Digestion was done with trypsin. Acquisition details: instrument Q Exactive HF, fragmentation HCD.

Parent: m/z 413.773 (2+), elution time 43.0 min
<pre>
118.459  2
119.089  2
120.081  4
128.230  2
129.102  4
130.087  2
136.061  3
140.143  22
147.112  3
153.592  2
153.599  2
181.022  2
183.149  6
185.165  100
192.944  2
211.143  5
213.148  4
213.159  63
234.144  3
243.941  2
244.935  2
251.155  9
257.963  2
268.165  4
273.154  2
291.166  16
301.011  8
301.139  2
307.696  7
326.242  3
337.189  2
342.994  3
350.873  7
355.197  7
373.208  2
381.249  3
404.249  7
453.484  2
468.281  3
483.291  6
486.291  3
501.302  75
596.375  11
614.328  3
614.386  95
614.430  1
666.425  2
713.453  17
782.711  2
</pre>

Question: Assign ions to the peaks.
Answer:
- y1-H2O, 129.102
- y1-NH3, 130.087
- y1, 147.112
- internal LP-CO, 183.149
- a2, 185.165
- internal LP, 211.143
- b2, 213.159
- y2, 234.144
- y5 2+, 251.155
- internal PLG, 268.165
- y3-H2O, 273.154
- y3, 291.166
- y6 2+, 307.696
- b3, 326.242
- internal PLGS, 355.197
- internal LPLG, 381.249
- y4, 404.249
- y5-H2O, 483.291
- y5, 501.302
- y6-H2O, 596.375
- y6, 614.386
- y7, 713.453

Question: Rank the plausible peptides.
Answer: LVLPLGSK
Assignment confidence: 0.99
Close rivals: nothing close

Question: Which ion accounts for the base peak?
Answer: Peak m/z 185.165 -> a2: the first 2 residues (LV), charge 1+, minus CO.

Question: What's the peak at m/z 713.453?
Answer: You are looking at y7 at m/z 713.453, which corresponds to the last 7 residues (VLPLGSK), charge 1+.

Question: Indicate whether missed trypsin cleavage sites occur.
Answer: None present.

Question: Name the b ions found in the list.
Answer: b2 and b3.